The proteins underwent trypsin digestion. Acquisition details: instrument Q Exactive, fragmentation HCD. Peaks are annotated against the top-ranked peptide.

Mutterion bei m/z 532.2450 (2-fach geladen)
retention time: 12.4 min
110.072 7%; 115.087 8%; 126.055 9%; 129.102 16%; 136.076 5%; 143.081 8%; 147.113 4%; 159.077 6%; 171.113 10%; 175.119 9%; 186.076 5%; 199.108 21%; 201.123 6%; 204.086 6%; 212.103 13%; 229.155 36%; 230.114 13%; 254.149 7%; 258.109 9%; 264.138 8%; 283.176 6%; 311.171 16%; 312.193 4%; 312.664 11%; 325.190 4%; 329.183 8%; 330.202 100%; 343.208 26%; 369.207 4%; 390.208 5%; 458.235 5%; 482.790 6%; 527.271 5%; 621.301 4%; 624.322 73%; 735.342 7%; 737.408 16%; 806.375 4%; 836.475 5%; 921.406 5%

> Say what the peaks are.
- y1, 175.119
- y3, 343.208
- y4, 458.235
- y5, 621.301
- y6, 735.342
- y7, 806.375
- y8, 921.406
- b2, 143.081
- b3, 258.109
- a2, 115.087
- a3, 230.114
- Y immonium, 136.076

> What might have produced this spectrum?
AADANYDPAR
P(correct): 0.99
Other candidates: none